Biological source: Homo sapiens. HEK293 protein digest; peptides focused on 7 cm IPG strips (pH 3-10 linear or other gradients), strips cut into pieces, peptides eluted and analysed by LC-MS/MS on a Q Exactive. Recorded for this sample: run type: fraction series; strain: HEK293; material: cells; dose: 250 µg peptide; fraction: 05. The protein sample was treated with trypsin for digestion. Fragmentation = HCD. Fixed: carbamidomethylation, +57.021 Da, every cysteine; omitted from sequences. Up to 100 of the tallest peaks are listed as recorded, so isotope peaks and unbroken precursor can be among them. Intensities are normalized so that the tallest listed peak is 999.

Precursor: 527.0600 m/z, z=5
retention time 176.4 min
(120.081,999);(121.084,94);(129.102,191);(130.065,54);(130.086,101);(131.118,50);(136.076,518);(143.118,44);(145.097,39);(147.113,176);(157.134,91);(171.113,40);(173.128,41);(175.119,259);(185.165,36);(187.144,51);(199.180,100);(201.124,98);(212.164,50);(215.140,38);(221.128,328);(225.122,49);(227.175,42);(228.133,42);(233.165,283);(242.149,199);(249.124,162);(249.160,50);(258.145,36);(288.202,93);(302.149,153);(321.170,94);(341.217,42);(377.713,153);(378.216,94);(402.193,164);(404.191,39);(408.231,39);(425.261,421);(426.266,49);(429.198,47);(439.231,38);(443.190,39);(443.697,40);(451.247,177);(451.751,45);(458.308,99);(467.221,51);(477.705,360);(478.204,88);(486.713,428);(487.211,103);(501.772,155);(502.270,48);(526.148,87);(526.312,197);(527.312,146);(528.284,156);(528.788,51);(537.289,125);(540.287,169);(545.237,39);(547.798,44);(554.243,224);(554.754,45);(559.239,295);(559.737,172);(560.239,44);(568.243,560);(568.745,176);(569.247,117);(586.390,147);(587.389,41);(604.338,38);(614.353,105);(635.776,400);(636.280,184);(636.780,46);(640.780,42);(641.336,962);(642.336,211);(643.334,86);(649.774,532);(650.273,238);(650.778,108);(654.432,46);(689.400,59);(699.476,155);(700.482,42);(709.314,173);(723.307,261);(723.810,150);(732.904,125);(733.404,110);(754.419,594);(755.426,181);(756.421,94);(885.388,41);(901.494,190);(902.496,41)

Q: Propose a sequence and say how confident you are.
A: (+42.01)-LQEGYDHSYYFIATFITDHIR, 90%

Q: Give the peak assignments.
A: immonium F (120.081) | immonium F M+1 (121.084) | immonium Y (136.076) | y(1) (175.119) | internal IT-28 (187.144) | internal IT (215.140) | internal TF-28 (221.128) | internal TF (249.124) | y(2) (288.202) | y(5)^2+ (321.170) | y(6)^2+ (377.713) | y(6)^2+ M+1 (378.216) | y(3)-17 (408.231) | y(3) (425.261) | y(3) M+1 (426.266) | b(7)^2+ (443.190) | y(7)^2+ (451.247) | y(7)^2+ M+1 (451.751) | internal ITDH (467.221) | b(8)-18^2+ (477.705) | b(8)-18^2+ M+1 (478.204) | b(8)^2+ (486.713) | b(8)^2+ M+1 (487.211) | y(8)^2+ (501.772) | y(8)^2+ M+1 (502.270) | y(9)^2+ (537.289) | y(4) (540.287) | b(9)-18^2+ (559.239) | b(9)-18^2+ M+1 (559.737) | b(9)-18^2+ M+2 (560.239) | b(9)^2+ (568.243) | b(9)^2+ M+1 (568.745) | b(9)^2+ M+2 (569.247) | y(5) (641.336) | y(5) M+1 (642.336) | y(5) M+2 (643.334) | b(10)^2+ (649.774) | b(10)^2+ M+1 (650.273) | b(10)^2+ M+2 (650.778) | b(11)^2+ (723.307) | b(11)^2+ M+1 (723.810) | y(6) (754.419) | y(6) M+1 (755.426) | y(7) (901.494) | y(7) M+1 (902.496)

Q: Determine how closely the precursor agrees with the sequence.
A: m/z calculated: 527.0561. Resulting error: +7.4 ppm.

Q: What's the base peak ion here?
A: Identity of m/z 120.081: immonium F - the immonium ion of phenylalanine.